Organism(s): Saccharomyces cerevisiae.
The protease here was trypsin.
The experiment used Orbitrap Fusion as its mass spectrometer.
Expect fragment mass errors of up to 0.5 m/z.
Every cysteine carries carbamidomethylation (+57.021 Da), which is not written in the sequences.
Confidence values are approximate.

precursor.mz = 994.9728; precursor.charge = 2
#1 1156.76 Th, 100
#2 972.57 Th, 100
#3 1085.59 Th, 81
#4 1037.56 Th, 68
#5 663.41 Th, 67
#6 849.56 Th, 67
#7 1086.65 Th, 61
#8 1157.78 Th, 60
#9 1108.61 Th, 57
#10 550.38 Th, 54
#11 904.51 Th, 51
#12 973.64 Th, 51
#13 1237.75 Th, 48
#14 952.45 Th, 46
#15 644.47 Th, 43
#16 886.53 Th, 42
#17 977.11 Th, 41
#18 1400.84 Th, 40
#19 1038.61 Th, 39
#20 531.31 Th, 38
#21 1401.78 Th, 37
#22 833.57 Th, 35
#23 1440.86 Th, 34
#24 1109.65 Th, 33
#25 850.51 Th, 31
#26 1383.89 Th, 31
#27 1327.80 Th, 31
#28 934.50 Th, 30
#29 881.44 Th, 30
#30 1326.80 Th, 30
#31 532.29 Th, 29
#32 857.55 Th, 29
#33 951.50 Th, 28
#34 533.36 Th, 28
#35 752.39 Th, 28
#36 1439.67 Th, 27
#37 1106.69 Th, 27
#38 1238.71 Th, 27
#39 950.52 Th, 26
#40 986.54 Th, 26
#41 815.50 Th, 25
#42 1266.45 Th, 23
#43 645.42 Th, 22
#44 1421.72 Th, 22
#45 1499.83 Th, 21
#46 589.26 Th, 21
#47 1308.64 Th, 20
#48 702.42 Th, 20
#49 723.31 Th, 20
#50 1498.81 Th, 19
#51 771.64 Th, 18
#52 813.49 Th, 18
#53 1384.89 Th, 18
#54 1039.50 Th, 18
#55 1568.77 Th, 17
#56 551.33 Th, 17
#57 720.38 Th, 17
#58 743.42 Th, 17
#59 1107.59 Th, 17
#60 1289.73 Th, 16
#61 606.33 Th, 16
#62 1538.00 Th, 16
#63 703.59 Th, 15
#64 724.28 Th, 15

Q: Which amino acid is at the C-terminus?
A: The residue is lysine (K).

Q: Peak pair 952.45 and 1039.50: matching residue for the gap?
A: Gap 87.05: serine (S), residue mass 87.03.

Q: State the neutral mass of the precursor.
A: Subtract 1.00728 from the m/z and multiply the result by 2: 1987.931 Da.

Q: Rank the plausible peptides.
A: STDVWYEASTWIQQFK
Posterior probability: 0.99

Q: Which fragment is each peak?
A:
  1037.56 y8
  663.41 y5
  849.56 y6
  1108.61 y9
  550.38 y4
  1237.75 y10
  952.45 b8
  1400.84 y11
  1038.61 y8 iso1
  1401.78 y11 iso1
  1109.65 y9 iso1
  850.51 y6 iso1
  934.50 b8-H2O
  881.44 b7
  951.50 y15++
  752.39 b6
  1439.67 b12
  1238.71 y10 iso1
  950.52 y7
  1421.72 b12-H2O
  589.26 b5
  1308.64 b11-H2O
  1039.50 b9
  1568.77 y12-H2O
  551.33 y4 iso1